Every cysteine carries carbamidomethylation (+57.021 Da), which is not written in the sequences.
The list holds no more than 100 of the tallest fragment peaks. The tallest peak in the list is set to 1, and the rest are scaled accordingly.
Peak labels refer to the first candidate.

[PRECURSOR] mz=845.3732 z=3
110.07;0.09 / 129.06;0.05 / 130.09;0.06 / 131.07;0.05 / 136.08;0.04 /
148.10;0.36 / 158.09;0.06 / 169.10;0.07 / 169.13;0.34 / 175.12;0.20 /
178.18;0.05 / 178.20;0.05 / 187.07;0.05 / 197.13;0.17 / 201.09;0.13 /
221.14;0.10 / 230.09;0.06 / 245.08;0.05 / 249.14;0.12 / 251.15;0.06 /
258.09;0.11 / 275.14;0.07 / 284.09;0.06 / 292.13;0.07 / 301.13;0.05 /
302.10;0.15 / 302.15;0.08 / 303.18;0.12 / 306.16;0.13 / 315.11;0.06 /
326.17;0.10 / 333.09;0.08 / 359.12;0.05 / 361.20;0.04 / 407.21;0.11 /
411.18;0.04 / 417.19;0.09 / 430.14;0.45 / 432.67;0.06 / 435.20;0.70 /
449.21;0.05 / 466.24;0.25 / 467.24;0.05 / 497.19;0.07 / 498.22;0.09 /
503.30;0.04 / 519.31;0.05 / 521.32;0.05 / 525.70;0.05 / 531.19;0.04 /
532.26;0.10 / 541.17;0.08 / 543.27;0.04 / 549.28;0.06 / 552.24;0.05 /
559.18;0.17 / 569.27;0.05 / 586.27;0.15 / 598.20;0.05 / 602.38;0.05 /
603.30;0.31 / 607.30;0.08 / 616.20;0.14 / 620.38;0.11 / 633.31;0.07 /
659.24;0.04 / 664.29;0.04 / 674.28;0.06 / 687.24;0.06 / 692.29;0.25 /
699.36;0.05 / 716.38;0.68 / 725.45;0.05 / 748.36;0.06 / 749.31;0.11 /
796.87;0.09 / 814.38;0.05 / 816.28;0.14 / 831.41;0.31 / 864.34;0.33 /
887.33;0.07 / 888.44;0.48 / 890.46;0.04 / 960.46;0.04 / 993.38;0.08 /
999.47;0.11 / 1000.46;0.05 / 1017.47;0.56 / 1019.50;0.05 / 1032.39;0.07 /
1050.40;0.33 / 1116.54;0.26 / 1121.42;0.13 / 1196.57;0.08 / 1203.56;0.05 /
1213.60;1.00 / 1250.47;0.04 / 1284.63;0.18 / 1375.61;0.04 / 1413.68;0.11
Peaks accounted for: 175.12 [y1], 303.18 [y2], 466.24 [y3], 603.30 [y4], 302.15 [y4++], 716.38 [y5], 831.41 [y6], 888.44 [y7], 1017.47 [y8], 1116.54 [y9], 1213.60 [y10], 607.30 [y10++], 1284.63 [y11], 1413.68 [y12], 249.14 [b2], 306.16 [b3], 435.20 [b4], 532.26 [b5], 692.29 [b6], 749.31 [b7], 864.34 [b8], 993.38 [b9], 1050.40 [b10], 1121.42 [b11], 1250.47 [b12], 158.09 [y1-NH3], 449.21 [y3-NH3], 586.27 [y4-NH3], 699.36 [y5-NH3], 814.38 [y6-NH3], 407.21 [y6-H2O++], 999.47 [y8-H2O], 1000.46 [y8-NH3], 1196.57 [y10-NH3], 417.19 [b4-H2O], 674.28 [b6-H2O], 1032.39 [b10-H2O], 221.14 [a2], 129.06 [internal-GA], 169.10 [internal-AP], 169.13 [internal-PV-CO], 187.07 [internal-EG], 197.13 [internal-PV], 201.09 [internal-AE], 230.09 [internal-PC-CO], 245.08 [internal-DE], 251.15 [internal-IH], 258.09 [internal-PC], 284.09 [internal-GDE-H2O], 292.13 [internal-YQ], 302.10 [internal-GDE], 315.11 [internal-PCG], 326.17 [internal-PVE], 333.09 [internal-CGD], 359.12 [internal-GDEG], 430.14 [internal-PCGD], 498.22 [internal-PVEGD], 559.18 [internal-PCGDE], 616.20 [internal-PCGDEG], 110.07 [imm H], 136.08 [imm Y]
Putative IDs:
1) (+32.06)-SEGEPCGDEGAEAPVEGDIHYQR	fairly high
Formula: C104H152[2H]4N30O42S
Calculated monoisotopic mass: 2533.0965 Da
Bonds covered: 21 of 22
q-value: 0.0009
Measured neutral mass: 2533.098 Da

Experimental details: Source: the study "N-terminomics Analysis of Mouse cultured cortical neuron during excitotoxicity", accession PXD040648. This one is from Mus musculus. Recorded for this sample: strain: C57BL/6; material: primary cortical neurons (embryonic, 7 days in vitro); medium: neurobasal medium with B27; extract: N-terminal peptide enrichment (TAILS); fraction: fraction 1. Protease used: trypsin. The instrument in this experiment was LTQ Orbitrap; ions were fragmented by HCD.